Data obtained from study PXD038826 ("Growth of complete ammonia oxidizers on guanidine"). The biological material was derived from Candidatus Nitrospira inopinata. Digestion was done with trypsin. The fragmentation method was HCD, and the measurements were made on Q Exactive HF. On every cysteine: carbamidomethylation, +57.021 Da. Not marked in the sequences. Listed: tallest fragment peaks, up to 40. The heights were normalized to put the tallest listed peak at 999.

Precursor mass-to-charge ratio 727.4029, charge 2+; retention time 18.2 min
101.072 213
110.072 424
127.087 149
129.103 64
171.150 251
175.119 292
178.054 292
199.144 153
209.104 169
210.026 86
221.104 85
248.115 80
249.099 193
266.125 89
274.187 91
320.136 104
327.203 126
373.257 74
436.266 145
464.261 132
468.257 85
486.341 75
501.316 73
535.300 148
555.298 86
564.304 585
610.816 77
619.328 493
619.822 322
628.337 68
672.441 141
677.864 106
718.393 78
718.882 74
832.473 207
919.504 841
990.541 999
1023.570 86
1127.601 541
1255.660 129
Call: VVQHASCSVLVVR (confidence 99%)
Modified residues: only the fixed ones | Calculated monoisotopic mass: 1452.7871 Da | Precursor mass error: +2.8 ppm | Share of listed intensity explained: 84% | Cleavages seen: 11 of 12 | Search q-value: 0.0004 | Protein: Putative Universal stress protein UspA (NITINOP_0537, A0A0S4KQA4) | Location: 273-285
Peak assignments: [(101.072, "immonium Q"), (110.072, "immonium H"), (171.150, "a_2"), (175.119, "y_1"), (199.144, "b_2"), (209.104, "internal HA"), (266.125, "internal QH"), (274.187, "y_2"), (327.203, "b_3"), (373.257, "y_3"), (436.266, "a_4"), (464.261, "b_4"), (486.341, "y_4"), (535.300, "b_5"), (555.298, "y_10-H2O 2+"), (564.304, "y_10 2+"), (619.328, "y_11-H2O 2+"), (619.822, "y_11-NH3 2+"), (628.337, "y_11 2+"), (672.441, "y_6"), (677.864, "y_12 2+"), (718.393, "prec-H2O 2+"), (718.882, "prec-NH3 2+"), (832.473, "y_7"), (919.504, "y_8"), (990.541, "y_9"), (1127.601, "y_10"), (1255.660, "y_11")]